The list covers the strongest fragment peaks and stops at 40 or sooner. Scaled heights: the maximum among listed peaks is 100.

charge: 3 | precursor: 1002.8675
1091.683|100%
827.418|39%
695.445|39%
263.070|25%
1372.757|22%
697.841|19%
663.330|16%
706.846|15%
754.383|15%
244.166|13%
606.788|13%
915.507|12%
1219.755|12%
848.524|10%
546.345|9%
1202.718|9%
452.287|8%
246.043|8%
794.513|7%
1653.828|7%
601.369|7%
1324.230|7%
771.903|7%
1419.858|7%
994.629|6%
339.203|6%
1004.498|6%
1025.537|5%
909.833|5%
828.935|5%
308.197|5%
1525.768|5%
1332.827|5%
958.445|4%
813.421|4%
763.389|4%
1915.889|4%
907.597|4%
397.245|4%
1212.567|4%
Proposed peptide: DM[Oxidation]PPLFNFTEHELSIQPSLVPQLLPK [0.90]
Mods: oxidation on M2
Calculated monoisotopic mass: 3005.5572 Da
Intensity explained: 60%
Backbone bonds with an ion: 10 of 25
Observed mass: 3005.581 Da
Marked peaks:
1091.683|100% [y10]
827.418|39% [n/a]
695.445|39% [y6]
263.070|25% [b2]
1372.757|22% [y24++]
697.841|19% [n/a]
663.330|16% [n/a]
706.846|15% [n/a]
754.383|15% [n/a]
244.166|13% [y2]
606.788|13% [n/a]
915.507|12% [y24+++]
1219.755|12% [n/a]
848.524|10% [n/a]
546.345|9% [y10++]
1202.718|9% [y11-NH3]
452.287|8% [internal PQLL]
246.043|8% [n/a]
794.513|7% [y7]
1653.828|7% [n/a]
601.369|7% [y11-H2O++]
1324.230|7% [y23++]
771.903|7% [n/a]
1419.858|7% [y13]
994.629|6% [y9]
339.203|6% [internal IQP]
1004.498|6% [n/a]
1025.537|5% [n/a]
909.833|5% [n/a]
828.935|5% [n/a]
308.197|5% [internal PPL]
1525.768|5% [n/a]
1332.827|5% [y12]
958.445|4% [b16++]
813.421|4% [n/a]
763.389|4% [n/a]
1915.889|4% [b16]
907.597|4% [y8]
397.245|4% [internal PSLV]
1212.567|4% [n/a]

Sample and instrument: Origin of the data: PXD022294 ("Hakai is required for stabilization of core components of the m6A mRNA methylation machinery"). Organism(s): Drosophila melanogaster. Experimental condition: strain: S2R+; material: cells; silac mix: Hakai knockdown (heavy) vs lacZ control knockdown (light), forward. Proteolysis was carried out with trypsin. Instrument = Q Exactive Plus; fragmentation = HCD.